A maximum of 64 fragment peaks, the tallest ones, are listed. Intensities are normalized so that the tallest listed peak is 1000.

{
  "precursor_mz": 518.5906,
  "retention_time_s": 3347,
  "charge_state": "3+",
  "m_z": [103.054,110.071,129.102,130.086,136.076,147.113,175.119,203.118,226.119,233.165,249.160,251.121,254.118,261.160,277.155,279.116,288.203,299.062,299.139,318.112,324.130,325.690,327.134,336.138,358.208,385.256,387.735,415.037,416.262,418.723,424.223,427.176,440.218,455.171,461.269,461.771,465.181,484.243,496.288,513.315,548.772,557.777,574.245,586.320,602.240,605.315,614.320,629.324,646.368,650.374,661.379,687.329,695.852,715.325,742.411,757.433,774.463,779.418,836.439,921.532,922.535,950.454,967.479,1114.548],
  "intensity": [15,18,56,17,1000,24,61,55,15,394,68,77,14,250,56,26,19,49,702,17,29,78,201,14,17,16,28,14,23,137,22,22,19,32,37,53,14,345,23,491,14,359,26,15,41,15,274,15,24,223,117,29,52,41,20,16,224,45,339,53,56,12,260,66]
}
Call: YYLFMGEHPQLR (confidence 99%)
Molecular formula: C73H104N18O18S; Calculated monoisotopic mass: 1552.7497 Da; Intensity explained: 84%; Bond coverage: 11 of 11; Protein: Membrane-bound NiFe hydrogenase, cytochrome b subunit (hydC, A0AA86ANH9); Location: 105-116; Taxon: Sulfurospirillum multivorans; Observed mass: 1552.750 Da; Stretches of unproven order: none
Explained peaks:
110.07 → immonium H
136.08 → immonium Y
175.12 → y1
226.12 → internal-PQ
233.17 → internal-LF-CO
249.16 → internal-YL-CO
251.12 → internal-FM-CO
261.16 → internal-LF
277.16 → internal-YL
279.12 → internal-FM
288.20 → y2
299.14 → a2
318.11 → internal-MGE
324.13 → internal-GEH
325.69 → y5++
327.13 → b2
336.14 → internal-FMG
416.26 → y3
418.72 → y7++
424.22 → internal-YLF
440.22 → b3
455.17 → internal-MGEH
465.18 → internal-FMGE
484.24 → y8++
496.29 → y4-NH3
513.32 → y4
548.77 → y9-H2O++
557.78 → y9++
605.32 → y10-H2O++
614.32 → y10++
650.37 → y5
695.85 → y11++
779.42 → y6
836.44 → y7
950.45 → y8-NH3
967.48 → y8
1114.55 → y9

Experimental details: The study covers Sulfurospirillum multivorans and Sulfurospirillum cavolei NBRC 109482. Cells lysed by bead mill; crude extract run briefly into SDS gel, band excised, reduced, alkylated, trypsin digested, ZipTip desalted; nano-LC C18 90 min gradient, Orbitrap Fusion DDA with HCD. Sample conditions: material: cells; extract: crude extract, short SDS gel cleanup. Enzyme used for proteolysis: trypsin. The instrument in this experiment was Orbitrap Fusion; ions were fragmented by HCD.